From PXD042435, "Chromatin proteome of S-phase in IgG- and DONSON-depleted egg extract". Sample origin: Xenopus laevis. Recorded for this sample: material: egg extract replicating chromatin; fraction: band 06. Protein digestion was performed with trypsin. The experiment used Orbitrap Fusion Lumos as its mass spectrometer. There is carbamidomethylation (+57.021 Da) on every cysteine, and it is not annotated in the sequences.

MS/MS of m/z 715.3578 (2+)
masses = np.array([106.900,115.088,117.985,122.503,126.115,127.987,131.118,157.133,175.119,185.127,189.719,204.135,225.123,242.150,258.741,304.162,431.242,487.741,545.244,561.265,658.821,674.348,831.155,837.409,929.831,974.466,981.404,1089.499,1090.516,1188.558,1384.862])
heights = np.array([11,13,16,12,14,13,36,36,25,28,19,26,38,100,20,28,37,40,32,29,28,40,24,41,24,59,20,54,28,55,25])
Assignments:
175.119: y1
304.162: y2
561.265: y4
674.348: y5
837.409: y6
974.466: y7
487.741: y7^2+
1089.499: y8
545.244: y8^2+
1188.558: y9
658.821: y10^2+
242.150: b2
225.123: b2-17
Assignment: LQVDHYIQEER, firm
Calculated monoisotopic mass: 1428.6997 Da; Precursor mass error: +0.9 ppm; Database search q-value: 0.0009; Measured neutral mass: 1428.701 Da; Residues whose order the peaks leave open: Q8-E9